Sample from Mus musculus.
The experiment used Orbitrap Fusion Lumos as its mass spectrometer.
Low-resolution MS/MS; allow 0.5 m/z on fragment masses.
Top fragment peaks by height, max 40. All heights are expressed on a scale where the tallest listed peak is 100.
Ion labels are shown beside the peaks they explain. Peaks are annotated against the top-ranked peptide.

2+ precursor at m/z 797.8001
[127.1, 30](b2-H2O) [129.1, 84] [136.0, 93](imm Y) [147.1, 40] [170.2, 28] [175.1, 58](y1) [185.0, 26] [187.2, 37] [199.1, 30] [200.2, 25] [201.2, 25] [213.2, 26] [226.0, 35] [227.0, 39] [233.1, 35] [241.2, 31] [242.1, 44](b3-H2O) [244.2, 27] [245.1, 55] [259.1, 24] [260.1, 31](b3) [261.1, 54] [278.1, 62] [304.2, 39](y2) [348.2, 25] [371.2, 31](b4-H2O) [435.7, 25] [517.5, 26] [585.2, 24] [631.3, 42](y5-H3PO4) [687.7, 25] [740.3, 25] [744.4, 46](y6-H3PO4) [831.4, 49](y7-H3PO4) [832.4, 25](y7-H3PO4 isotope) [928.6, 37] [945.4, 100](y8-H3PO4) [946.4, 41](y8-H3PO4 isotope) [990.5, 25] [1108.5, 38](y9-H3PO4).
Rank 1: GSDEYNSLS(+79.97)EEER (95%)
Modified residues: phosphorylation on S9
Calculated mass: 1593.5832 Da
Mass error: +1.5 ppm
Share of listed intensity explained: 43%
Backbone bonds with an ion: 3 of 12
Source protein: Probable RNA polymerase II nuclear localization protein SLC7A6OS (Slc7a6os, Q7TPE5)
Protein's organism: Mus musculus
Precursor neutral mass: 1593.586 Da